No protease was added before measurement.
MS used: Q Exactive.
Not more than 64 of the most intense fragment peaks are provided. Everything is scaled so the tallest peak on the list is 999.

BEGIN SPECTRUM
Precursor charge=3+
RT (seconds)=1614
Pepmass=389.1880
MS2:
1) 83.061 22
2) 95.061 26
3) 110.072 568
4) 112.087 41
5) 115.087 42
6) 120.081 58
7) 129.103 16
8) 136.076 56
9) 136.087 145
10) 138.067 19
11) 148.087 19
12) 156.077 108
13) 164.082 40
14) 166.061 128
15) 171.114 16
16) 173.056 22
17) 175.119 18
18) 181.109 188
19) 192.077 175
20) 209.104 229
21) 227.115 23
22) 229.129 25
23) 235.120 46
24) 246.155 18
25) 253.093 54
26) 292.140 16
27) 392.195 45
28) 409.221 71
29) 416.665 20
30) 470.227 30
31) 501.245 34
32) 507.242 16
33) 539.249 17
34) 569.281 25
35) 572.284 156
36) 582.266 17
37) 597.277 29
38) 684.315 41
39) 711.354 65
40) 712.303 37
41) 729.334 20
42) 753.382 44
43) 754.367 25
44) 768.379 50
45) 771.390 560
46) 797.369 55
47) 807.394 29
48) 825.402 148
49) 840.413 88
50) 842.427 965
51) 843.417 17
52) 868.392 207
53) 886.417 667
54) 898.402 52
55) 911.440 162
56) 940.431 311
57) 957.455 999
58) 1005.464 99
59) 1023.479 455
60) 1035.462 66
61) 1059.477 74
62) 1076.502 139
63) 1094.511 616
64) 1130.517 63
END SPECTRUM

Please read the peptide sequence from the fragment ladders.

Precursor at m/z 389.1880 and 3+, hence neutral mass 1164.542 Da.

y series read C-terminus first; origin at water plus a proton (19.018):
y2 246.155: +227.137 = maybe A + R, or L/I + N, or Q + V; order not shown
y3 409.221: +163.066 = Y
y4 572.284: +163.063 = Y
y 842.427: +270.143 = maybe N + R; order not shown
y 957.455: +115.028 = D
y 1094.511: +137.056 = H
From the last y ion to the intact peptide (MH+): 71.04 = A

b ions read from the N-terminal end; the starting point is a proton (1.007):
b2 209.104: +208.097 = maybe A + H; order not shown
b 1076.502: +867.398 = residues not identified by this step
Last b ion to whole peptide (MH+, less water): 71.04 = A

Between the cleavages of b 1076.502 and y 246.155, by the precursor mass: 156.10 = R

That gives AHD<270.143>YYRA; these steps do not settle the rest.

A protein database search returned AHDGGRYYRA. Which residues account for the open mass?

270.143 = GGR (calculated 270.144)
Whole peptide: calculated 1164.542 Da, measured 1164.542.

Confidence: 99%
Explained peaks: {"246.16": "y2", "409.22": "y3", "572.28": "y4", "842.43": "y7", "957.46": "y8", "1094.51": "y9", "209.10": "b2", "1076.50": "b9", "229.13": "y2-NH3", "392.20": "y3-NH3", "711.35": "y5-NH3", "768.38": "y6-NH3", "825.40": "y7-NH3", "940.43": "y8-NH3", "470.23": "y8-H2O 2+", "539.25": "y9-NH3 2+", "1059.48": "b9-NH3", "181.11": "a2", "173.06": "internal DG", "253.09": "internal HD", "110.07": "imm. H", "112.09": "imm. R-NH3", "136.08": "imm. Y"}